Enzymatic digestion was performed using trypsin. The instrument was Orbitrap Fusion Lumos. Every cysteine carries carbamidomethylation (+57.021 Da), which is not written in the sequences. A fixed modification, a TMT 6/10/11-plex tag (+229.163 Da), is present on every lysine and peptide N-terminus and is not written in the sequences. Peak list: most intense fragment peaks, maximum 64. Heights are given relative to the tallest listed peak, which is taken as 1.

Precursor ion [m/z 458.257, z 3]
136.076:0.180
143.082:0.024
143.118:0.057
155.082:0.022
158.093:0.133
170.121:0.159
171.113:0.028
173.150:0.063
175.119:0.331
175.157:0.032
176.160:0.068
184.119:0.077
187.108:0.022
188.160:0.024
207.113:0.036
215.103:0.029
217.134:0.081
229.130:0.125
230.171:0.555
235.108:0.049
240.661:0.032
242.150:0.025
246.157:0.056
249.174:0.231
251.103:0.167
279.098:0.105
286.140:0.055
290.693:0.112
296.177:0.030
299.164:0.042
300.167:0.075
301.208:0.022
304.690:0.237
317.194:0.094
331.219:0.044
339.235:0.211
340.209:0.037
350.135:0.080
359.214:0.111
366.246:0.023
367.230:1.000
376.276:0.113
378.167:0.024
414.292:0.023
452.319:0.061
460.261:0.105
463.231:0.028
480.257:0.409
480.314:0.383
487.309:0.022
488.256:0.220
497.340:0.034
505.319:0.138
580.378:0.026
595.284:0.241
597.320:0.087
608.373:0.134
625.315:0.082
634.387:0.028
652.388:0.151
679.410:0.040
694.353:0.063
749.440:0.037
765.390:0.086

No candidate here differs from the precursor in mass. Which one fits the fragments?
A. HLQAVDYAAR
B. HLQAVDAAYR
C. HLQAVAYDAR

A: HLQAVDYAAR. Matched b and y fragment ions: 15 for A, 13 for B and 13 for C.

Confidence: 99%
Matched peaks:
175.12 → y1 +R
246.16 → y2 +A
317.19 → y3 +A
480.26 → y4 +Y
595.28 → y5 +D
694.35 → y6 +V
765.39 → y7 +A
367.23 → b1 +H
184.12 → b1++
480.31 → b2 +L
240.66 → b2++
608.37 → b3 +Q
304.69 → b3++
679.41 → b4 +A
340.21 → b4++
158.09 → y1-NH3
229.13 → y2-NH3
300.17 → y3-NH3
463.23 → y4-NH3
296.18 → b3-NH3++
339.24 → a1
452.32 → a2
580.38 → a3
143.08 → int AA
143.12 → int AV-CO
171.11 → int AV
187.11 → int VD-CO
207.11 → int YA-CO
215.10 → int VD
235.11 → int YA
242.15 → int LQ
251.10 → int DY-CO
279.10 → int DY
286.14 → int AVD
350.14 → int DYA
378.17 → int VDY
136.08 → Imm-Y
230.17 → whole tag